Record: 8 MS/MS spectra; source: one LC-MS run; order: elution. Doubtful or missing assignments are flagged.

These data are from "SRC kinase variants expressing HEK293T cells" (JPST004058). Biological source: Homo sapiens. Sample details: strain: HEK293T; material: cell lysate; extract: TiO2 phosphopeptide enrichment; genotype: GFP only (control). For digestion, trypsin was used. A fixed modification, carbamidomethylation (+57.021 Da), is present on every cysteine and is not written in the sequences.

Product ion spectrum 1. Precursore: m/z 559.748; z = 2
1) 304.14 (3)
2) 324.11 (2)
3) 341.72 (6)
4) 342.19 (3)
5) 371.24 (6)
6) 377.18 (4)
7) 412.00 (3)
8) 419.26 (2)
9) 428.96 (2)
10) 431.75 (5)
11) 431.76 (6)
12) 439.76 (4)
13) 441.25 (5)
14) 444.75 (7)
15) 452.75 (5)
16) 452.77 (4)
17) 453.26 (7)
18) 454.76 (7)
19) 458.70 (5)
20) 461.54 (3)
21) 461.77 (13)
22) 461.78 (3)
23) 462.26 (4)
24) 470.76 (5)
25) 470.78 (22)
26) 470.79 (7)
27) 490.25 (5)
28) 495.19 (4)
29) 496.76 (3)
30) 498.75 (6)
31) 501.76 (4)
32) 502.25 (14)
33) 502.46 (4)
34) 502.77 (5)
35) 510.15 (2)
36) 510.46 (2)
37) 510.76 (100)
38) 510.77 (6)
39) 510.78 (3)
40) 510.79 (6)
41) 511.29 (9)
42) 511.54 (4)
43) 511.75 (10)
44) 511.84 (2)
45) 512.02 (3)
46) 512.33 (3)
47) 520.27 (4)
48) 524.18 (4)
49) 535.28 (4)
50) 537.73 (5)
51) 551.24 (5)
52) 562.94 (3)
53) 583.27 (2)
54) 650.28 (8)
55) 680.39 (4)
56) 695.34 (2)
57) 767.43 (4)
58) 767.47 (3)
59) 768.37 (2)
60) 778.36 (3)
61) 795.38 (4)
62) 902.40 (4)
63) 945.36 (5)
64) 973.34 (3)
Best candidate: unassigned

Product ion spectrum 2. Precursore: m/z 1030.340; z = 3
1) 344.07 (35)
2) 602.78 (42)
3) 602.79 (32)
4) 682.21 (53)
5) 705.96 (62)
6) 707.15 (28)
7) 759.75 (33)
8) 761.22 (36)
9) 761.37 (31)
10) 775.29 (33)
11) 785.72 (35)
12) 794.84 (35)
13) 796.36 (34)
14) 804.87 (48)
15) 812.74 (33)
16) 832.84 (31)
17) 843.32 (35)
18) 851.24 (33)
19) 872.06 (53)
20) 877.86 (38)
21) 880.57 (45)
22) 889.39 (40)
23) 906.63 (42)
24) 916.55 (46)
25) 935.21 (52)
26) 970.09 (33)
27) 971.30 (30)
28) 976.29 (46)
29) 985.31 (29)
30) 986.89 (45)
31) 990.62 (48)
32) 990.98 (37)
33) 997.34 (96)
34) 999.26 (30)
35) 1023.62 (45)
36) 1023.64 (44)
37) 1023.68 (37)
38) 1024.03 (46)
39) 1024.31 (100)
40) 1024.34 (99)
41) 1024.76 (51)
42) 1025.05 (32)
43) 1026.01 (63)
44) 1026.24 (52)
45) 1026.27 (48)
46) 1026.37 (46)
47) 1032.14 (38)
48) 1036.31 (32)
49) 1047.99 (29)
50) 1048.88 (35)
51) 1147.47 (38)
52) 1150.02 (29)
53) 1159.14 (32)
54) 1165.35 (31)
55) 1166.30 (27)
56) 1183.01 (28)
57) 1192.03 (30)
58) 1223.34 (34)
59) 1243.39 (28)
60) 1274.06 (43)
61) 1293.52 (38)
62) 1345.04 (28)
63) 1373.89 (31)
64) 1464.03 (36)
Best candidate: unknown

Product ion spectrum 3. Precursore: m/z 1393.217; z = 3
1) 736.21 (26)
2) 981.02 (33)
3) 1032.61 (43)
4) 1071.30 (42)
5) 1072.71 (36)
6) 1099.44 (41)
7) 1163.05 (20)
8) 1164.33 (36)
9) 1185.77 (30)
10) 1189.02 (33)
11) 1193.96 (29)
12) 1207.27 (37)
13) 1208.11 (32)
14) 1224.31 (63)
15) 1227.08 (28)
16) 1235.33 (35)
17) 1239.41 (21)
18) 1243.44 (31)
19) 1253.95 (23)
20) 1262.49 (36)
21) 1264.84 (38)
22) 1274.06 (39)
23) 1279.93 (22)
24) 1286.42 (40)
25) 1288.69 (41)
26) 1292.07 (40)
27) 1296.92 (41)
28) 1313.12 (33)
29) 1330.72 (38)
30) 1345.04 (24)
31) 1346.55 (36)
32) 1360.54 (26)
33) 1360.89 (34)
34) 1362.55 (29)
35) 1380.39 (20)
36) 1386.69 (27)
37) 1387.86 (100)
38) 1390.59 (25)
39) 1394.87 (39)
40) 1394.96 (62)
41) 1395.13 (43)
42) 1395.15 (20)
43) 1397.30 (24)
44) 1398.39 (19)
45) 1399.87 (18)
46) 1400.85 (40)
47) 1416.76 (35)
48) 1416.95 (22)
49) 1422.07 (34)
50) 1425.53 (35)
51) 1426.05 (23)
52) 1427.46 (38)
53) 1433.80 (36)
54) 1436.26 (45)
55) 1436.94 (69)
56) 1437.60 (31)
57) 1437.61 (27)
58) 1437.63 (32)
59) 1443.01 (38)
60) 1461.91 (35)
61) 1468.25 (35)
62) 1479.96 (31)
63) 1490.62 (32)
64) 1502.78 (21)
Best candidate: no peptide assigned

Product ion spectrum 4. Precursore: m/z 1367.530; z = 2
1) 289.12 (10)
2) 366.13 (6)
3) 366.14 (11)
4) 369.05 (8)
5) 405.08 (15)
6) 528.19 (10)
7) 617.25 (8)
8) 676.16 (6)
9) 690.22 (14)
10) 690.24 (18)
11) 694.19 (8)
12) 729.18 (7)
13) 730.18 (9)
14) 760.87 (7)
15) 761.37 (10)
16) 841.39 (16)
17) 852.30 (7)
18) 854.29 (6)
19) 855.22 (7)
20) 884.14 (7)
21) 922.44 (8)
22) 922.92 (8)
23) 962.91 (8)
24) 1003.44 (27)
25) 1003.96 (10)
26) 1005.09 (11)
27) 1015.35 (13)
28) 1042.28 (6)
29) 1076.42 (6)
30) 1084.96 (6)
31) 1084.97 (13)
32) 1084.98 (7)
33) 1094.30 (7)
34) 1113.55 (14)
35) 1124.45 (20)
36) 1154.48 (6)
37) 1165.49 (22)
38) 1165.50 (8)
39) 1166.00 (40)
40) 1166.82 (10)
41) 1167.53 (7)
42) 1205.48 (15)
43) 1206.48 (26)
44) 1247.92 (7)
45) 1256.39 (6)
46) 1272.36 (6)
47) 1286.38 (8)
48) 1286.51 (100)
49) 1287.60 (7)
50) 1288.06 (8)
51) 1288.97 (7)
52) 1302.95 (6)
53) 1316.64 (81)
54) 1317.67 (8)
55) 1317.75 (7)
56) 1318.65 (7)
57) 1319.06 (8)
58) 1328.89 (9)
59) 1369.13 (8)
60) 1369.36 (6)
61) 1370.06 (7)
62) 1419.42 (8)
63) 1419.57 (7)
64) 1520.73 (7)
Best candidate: unknown

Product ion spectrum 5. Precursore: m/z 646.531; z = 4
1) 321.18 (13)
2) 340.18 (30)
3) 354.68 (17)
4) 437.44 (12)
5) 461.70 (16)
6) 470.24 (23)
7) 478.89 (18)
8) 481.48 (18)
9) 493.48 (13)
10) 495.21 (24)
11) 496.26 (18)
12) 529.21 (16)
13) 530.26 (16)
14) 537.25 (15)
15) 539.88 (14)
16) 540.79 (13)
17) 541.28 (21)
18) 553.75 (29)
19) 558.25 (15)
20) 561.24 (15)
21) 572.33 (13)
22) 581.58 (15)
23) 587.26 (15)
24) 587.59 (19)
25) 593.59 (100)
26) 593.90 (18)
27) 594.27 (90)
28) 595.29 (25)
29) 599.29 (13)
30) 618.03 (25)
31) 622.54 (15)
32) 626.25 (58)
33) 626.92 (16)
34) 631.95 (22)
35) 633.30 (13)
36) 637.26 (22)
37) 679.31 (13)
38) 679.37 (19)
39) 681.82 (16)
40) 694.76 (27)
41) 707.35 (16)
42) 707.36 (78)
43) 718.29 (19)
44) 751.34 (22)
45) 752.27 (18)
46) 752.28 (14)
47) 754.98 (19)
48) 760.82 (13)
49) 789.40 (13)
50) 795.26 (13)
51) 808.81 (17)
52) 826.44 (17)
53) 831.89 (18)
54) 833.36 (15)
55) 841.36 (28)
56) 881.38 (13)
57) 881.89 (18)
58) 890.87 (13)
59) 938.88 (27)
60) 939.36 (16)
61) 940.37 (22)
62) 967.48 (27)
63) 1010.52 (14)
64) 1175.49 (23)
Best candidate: RHQDGLPYIDDS[+79.9663]PSSS[+79.9663]PHLSSK 65%; RHQDGLPYIDDS[+79.9663]PSS[+79.9663]SPHLSSK 10%; RHQDGLPYIDDS[+79.9663]PS[+79.9663]SSPHLSSK 5%
The fragments leave the site open.
Interpreted peaks (top candidate): {"y3": 321.18, "y8^2": 461.70, "b4": 537.25, "b9^2": 540.79, "y10^2": 553.75, "y15^3": 593.90, "b5": 594.27, "y16^3": 626.25, "a6": 679.37, "y12^2": 694.76, "b6": 707.36, "y13^2": 752.27, "b19^3": 754.98, "y14^2": 808.81, "y15-H3PO4^2": 841.36, "y16^2": 938.88, "b8": 967.48, "b20^2": 1175.49}

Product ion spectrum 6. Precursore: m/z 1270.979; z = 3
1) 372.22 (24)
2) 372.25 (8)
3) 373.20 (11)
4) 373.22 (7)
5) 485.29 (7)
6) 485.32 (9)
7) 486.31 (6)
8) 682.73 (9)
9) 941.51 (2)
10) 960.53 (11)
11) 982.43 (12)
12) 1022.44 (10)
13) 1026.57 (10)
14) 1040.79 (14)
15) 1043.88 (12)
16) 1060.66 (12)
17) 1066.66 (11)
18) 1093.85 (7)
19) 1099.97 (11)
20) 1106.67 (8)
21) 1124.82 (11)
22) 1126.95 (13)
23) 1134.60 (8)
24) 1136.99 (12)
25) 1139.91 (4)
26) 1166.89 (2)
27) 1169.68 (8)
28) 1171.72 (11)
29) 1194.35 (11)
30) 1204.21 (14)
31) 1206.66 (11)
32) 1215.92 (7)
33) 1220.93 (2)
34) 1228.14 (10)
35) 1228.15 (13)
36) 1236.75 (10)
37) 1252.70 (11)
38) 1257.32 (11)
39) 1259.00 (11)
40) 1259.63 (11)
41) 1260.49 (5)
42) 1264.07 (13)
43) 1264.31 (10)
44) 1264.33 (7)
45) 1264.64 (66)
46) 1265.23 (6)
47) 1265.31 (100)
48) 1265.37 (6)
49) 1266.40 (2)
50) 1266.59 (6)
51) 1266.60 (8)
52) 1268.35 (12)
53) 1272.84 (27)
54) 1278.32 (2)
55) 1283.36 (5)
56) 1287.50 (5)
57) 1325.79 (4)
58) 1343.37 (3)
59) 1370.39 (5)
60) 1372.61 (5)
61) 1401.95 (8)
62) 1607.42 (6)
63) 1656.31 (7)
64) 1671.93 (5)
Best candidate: none found

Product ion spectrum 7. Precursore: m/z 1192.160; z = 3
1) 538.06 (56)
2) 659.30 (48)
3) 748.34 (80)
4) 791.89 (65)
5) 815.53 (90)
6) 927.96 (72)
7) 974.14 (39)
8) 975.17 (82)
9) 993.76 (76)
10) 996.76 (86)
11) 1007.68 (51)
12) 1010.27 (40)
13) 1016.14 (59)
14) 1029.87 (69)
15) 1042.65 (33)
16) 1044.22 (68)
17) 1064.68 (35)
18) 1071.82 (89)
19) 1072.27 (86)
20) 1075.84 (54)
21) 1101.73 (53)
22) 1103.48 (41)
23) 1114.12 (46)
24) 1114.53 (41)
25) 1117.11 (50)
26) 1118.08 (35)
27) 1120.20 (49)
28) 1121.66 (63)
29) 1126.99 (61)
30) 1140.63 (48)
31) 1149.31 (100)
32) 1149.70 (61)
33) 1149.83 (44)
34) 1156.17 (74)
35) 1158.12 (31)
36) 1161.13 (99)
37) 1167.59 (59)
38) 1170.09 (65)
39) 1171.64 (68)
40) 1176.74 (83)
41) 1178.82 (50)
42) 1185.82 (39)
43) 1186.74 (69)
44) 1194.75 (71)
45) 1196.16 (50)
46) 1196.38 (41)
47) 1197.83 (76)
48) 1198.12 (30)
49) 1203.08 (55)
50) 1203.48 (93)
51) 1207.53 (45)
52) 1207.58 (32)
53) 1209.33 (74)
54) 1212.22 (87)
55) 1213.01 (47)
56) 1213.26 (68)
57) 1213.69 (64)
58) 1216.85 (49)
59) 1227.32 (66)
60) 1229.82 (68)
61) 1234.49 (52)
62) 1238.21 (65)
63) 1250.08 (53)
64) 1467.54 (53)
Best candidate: unassigned

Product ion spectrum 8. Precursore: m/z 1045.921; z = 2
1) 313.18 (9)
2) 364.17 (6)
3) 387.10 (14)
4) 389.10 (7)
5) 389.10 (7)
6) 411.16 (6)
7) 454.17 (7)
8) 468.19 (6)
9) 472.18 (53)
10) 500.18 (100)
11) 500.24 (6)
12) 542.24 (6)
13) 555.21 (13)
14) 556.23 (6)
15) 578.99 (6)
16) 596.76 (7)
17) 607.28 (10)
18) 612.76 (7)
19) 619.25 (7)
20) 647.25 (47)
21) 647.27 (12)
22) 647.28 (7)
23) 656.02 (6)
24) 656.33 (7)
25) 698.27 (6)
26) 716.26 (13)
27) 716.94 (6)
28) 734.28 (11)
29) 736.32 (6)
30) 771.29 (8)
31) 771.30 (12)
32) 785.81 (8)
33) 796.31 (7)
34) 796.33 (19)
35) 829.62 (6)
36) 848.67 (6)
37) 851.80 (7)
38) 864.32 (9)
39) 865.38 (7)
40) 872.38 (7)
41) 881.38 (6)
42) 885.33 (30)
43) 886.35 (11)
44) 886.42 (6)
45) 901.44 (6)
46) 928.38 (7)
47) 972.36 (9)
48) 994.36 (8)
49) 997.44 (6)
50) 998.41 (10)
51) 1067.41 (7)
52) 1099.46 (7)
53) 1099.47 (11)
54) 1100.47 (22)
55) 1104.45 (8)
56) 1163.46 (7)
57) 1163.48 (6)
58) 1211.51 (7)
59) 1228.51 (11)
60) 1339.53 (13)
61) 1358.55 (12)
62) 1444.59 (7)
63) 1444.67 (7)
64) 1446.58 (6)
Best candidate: no peptide assigned